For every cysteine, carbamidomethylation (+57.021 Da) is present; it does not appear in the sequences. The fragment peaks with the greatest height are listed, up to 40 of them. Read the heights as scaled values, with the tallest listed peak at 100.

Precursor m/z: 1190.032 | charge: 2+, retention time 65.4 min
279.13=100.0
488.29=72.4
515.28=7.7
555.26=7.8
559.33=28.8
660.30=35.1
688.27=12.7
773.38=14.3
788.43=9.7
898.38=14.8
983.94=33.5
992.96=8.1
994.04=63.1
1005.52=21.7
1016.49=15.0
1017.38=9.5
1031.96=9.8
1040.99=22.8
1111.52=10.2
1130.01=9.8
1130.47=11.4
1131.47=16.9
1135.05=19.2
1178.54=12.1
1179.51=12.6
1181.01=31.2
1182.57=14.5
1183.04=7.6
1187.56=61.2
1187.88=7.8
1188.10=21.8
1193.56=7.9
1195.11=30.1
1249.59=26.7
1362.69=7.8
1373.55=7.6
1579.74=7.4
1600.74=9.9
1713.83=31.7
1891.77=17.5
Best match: DQEEWEEAINEAM[+15.9949]TQAPLMK
ID confidence: 0.90
Other possibilities: nothing close
Modified residues: oxidation on M13
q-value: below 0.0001
Neutral mass: 2378.049 Da
Explained peaks: 488.29 -> y4; 559.33 -> y5; 788.43 -> y7; 1249.59 -> y11; 1362.69 -> y12; 688.27 -> b5; 1017.38 -> b8; 1130.47 -> b9; 1373.55 -> b11; 1891.77 -> b16; 773.38 -> y14-NH3++; 1181.01 -> parent-H2O++

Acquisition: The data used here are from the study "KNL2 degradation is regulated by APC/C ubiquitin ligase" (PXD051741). Sample: Arabidopsis thaliana. Experimental condition: extract: IgG bead affinity purification, in-gel tryptic digest. The digest was prepared with trypsin. MS used: maXis.